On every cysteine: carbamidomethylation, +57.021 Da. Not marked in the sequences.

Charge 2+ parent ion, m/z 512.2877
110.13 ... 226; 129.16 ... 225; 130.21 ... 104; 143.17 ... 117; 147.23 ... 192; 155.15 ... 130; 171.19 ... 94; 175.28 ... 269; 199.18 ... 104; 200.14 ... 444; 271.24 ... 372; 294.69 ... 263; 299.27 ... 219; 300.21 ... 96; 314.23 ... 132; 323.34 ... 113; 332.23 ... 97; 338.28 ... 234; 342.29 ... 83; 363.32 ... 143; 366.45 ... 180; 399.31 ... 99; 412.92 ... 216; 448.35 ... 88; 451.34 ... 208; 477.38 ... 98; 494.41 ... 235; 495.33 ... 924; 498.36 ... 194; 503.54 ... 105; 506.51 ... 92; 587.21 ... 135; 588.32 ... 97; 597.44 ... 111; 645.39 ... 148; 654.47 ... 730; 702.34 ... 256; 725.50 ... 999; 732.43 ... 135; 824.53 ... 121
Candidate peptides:
1) AGAVAGVSHVR: confident
Mods: none
Elemental formula: C43H74N16O13
Theoretical neutral mass: 1022.5621 Da
Intensity explained: 54%
Bond coverage: 7 of 10
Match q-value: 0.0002
Measured neutral mass: 1022.561 Da
Residues whose order the peaks leave open: A1-G2, S8-V10
Annotated peaks:
H immonium: 110.13
b2: 129.16
y1: 175.28
b3: 200.14
a4: 271.24
b4: 299.27
a5: 342.29
y7^2: 363.32
a6: 399.31
y8^2: 412.92
y9^2: 448.35
y4: 498.36
p-H2O^2: 503.54
y5: 597.44
y6: 654.47
y7: 725.50
b9-H2O: 732.43
y8: 824.53

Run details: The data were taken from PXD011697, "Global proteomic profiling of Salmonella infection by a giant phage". Conditions of this sample: organism: Salmonella enterica serovar Typhimurium; material: cells; medium: M9CA medium with glucose. Digested with trypsin. Mass spectrometer: Orbitrap Fusion Lumos. Fragments were measured at unit resolution, so match them within 0.5 m/z.